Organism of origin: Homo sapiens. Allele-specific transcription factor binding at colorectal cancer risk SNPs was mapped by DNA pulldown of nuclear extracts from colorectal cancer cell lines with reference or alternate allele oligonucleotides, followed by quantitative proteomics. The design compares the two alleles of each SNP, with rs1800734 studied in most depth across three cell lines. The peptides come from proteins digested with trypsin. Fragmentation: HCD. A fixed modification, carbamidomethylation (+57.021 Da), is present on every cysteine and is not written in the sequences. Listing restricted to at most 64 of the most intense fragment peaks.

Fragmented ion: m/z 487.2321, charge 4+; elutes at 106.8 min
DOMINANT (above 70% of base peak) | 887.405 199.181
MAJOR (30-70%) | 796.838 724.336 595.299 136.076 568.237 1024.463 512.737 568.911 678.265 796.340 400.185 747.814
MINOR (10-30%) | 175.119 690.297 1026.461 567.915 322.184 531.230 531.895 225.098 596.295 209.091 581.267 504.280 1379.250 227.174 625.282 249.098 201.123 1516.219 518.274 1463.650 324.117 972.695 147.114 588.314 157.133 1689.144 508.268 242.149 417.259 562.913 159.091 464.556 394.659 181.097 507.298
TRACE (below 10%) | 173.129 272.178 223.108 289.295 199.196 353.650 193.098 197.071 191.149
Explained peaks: 887.41 -> y6, 199.18 -> a2, 796.84 -> y12²⁺ 13C, 724.34 -> y5, 595.30 -> y4, 136.08 -> imm Y, 1024.46 -> y7, 512.74 -> y7²⁺, 796.34 -> y12²⁺, 747.81 -> y11²⁺, 175.12 -> y1, 690.30 -> y10²⁺, 322.18 -> y2, 531.23 -> y12³⁺, 225.10 -> SH internal, 581.27 -> y8²⁺, 227.17 -> b2, 508.27 -> y3, 242.15 -> LQ internal, 159.09 -> imm W
Proposed peptide: LLQPDMSHHYESWFR (0.99)
Theoretical neutral mass: 1944.8941 Da | Bond coverage: 12 of 14 | From protein: Transcription factor Sp6 (SP6, Q3SY56) | Protein's organism: Homo sapiens | Residues the ladder does not order: M6-S7